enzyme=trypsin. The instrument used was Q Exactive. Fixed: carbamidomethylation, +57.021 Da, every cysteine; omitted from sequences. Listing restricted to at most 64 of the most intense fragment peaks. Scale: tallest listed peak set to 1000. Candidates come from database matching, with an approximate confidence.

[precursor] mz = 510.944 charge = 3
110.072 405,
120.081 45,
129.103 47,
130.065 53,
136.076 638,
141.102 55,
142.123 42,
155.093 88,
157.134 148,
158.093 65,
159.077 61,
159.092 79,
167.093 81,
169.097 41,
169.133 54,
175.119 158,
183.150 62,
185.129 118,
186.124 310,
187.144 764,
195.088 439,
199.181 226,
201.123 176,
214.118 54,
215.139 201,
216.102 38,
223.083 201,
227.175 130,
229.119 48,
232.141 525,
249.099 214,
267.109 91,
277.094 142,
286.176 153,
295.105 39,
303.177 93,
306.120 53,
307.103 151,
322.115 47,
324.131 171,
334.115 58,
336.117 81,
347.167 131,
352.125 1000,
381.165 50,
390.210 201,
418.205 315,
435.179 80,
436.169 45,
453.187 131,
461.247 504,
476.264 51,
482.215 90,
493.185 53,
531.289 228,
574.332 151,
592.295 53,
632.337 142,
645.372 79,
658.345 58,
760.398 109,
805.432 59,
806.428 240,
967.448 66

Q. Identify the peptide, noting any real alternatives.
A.
- LIASASDLDAIASGAR: 0.99

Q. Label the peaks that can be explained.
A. {"461.247": "y5", "199.181": "a2", "390.210": "y4", "175.119": "y1", "574.332": "y6", "227.175": "b2", "760.398": "y8", "303.177": "y3", "645.372": "y7", "158.093": "y1-NH3", "658.345": "b7"}
Likely also present: TIALYGDYTLADGR (3+), giving b2 215.139, y2 232.141, b3 286.176, y3 347.167, y4 418.205, y5 531.289, y6 632.337, y9 967.448